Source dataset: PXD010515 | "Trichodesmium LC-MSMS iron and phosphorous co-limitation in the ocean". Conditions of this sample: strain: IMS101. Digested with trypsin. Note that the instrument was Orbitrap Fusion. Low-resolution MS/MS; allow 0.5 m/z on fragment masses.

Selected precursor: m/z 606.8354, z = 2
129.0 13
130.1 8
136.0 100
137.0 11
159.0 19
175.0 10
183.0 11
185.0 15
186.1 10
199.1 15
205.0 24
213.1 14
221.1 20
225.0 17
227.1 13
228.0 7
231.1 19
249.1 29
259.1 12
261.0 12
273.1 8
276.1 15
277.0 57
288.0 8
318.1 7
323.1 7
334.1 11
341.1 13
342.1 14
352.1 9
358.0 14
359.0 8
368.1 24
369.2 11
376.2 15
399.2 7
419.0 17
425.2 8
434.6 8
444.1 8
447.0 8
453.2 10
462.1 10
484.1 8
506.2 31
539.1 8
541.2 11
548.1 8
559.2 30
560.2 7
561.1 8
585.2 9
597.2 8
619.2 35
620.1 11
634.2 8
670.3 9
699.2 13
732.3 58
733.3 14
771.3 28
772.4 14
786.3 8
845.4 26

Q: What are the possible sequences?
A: {"FGYLLLSTGNK": 0.99}

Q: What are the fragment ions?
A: y1-H2O at 129.0; imm. Y at 136.0; b2 at 205.0; y2 at 261.0; y3 at 318.1; b3 at 368.1; y4 at 419.0; a4 at 453.2; y5 at 506.2; y6 at 619.2; y6 M+1 at 620.1; y7 at 732.3; y7 M+1 at 733.3; y8 at 845.4

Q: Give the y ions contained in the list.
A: y2, y3, y4, y5, y6, y7 and y8.

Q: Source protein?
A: Glutamine-dependent NAD(+) synthetase (nadE, Q113T9), residues 413 to 423.